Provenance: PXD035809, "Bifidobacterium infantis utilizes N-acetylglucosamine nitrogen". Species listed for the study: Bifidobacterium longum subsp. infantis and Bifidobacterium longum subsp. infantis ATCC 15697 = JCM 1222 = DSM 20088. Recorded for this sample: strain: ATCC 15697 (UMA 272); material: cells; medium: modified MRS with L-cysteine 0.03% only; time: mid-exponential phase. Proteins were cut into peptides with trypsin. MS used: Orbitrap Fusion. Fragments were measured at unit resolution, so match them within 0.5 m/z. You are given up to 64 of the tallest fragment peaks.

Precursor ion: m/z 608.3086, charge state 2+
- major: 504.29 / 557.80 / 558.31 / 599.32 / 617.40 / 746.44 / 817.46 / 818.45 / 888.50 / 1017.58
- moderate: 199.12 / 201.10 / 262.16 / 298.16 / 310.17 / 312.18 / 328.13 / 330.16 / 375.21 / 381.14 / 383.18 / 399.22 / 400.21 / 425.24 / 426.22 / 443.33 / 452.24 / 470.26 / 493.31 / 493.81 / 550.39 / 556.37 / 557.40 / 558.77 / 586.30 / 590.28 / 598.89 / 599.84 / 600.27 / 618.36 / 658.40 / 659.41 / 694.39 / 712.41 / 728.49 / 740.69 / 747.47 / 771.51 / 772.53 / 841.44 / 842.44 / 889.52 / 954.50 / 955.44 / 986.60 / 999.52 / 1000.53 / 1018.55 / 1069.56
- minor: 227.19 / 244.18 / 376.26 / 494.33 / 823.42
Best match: TPEAAELEIDK
Estimated confidence: very strong
Modifications: none | Matched intensity: 66% | Bonds covered: 10 of 10 | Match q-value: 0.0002 | From protein: 5-methyltetrahydropteroyltriglutamate--homocysteine methyltransferase (metE, B7GRV8) | Observed mass: 1214.603 Da | Stretches of unproven order: none
Assigned peaks: 262.16: y2, 375.21: y3, 504.29: y4, 617.40: y5, 746.44: y6, 817.46: y7, 888.50: y8, 1017.58: y9, 557.80: y10++, 199.12: b2, 328.13: b3, 399.22: b4, 470.26: b5, 712.41: b7, 841.44: b8, 954.50: b9, 1069.56: b10, 244.18: y2-H2O, 728.49: y6-H2O, 999.52: y9-H2O, 310.17: b3-H2O, 381.14: b4-H2O, 452.24: b5-H2O, 694.39: b7-H2O, 823.42: b8-H2O, 376.26: y3 isotope, 400.21: b4 isotope, 618.36: y5 isotope, 747.47: y6 isotope, 818.45: y7 isotope, 842.44: b8 isotope, 889.52: y8 isotope, 955.44: b9 isotope, 1018.55: y9 isotope